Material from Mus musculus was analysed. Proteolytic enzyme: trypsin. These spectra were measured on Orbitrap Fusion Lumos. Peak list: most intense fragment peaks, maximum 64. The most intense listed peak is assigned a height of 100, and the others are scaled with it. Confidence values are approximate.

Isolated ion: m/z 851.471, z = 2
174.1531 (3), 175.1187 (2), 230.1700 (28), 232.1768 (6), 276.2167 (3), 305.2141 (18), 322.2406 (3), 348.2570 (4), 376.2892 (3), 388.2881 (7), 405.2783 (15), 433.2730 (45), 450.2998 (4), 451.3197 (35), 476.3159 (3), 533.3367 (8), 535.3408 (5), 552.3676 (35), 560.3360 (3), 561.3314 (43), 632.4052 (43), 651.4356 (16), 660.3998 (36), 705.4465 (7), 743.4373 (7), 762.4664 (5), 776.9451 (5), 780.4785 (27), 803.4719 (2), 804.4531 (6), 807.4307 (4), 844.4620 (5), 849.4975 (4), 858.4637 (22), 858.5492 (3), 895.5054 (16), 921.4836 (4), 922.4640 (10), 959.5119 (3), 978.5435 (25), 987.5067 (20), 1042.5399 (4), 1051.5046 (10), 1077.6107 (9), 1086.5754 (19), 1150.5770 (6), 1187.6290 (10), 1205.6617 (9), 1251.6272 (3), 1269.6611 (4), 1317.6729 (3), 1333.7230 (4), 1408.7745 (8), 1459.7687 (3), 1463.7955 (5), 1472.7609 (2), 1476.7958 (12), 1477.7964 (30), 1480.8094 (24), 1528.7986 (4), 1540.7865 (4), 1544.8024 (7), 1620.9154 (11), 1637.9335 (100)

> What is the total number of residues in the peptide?
Peptide length = 9 residues.

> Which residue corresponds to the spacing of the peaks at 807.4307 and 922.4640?
The residue mass of aspartate (D) is 115.0269, which matches the gap of 115.0333.

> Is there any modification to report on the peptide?
Yes. Modification list: a TMTpro tag on the N-terminus, oxidation on M4 and a TMTpro tag on K9.

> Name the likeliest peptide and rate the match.
[TMTpro]-QQVM[Oxidation]DEVTK[TMTpro], probability 0.99

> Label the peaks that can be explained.
451.3197 y(1) | 552.3676 y(2) | 651.4356 y(3) | 780.4785 y(4) | 895.5054 y(5) | 1042.5399 y(6) | 1269.6611 y(8) | 433.2730 b(1) | 561.3314 b(2) | 660.3998 b(3) | 807.4307 b(4) | 922.4640 b(5) | 1051.5046 b(6) | 1150.5770 b(7) | 1251.6272 b(8) | 535.3408 y(2)-NH3 | 762.4664 y(4)-H2O | 978.5435 y(6)-CH4SO | 1077.6107 y(7)-CH4SO | 1205.6617 y(8)-CH4SO | 743.4373 b(4)-CH4SO | 858.4637 b(5)-CH4SO | 987.5067 b(6)-CH4SO | 1086.5754 b(7)-CH4SO | 1187.6290 b(8)-CH4SO | 405.2783 a(1) | 533.3367 a(2) | 632.4052 a(3) | 305.2141 cleaved tag

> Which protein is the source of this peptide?
Mitochondrial calcium uniporter regulator 1 (Mcur1, Q9CXD6), residues 239 to 247.

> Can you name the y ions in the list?
y1, y2, y3, y4, y5, y6 and y8.

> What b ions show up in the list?
b1, b2, b3, b4, b5, b6, b7 and b8.